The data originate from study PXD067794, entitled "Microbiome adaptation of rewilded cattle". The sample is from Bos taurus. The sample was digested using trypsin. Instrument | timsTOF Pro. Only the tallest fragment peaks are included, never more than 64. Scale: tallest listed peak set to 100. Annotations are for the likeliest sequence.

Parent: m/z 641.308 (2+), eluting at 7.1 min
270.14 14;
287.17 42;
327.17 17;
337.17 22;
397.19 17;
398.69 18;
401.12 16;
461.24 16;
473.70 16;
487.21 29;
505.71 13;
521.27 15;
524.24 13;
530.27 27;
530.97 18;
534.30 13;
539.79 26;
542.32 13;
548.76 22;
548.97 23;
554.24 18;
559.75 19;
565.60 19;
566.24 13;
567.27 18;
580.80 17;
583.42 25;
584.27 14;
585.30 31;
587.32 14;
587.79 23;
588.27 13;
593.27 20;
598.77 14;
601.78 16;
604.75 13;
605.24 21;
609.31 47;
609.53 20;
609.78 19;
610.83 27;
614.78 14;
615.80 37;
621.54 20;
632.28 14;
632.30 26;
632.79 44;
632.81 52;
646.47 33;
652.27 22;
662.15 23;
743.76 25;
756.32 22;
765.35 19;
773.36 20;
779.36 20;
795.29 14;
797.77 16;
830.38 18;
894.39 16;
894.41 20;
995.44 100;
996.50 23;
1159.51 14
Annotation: 270.14 is b(2)-NH3 | 287.17 is b(2) | 609.31 is precursor-CH4SO++ | 632.30 is precursor-H2O++ | 632.79 is precursor-NH3++ | 652.27 is y(5) | 765.35 is y(6) | 894.39 is y(7) | 995.44 is y(8)
Possible sequences:
1. TK[Carbamidomethyl]TEISEM[Oxidation]NR, 0.25
2. [Carbamidomethyl]-TKTEISEM[Oxidation]NR, 0.10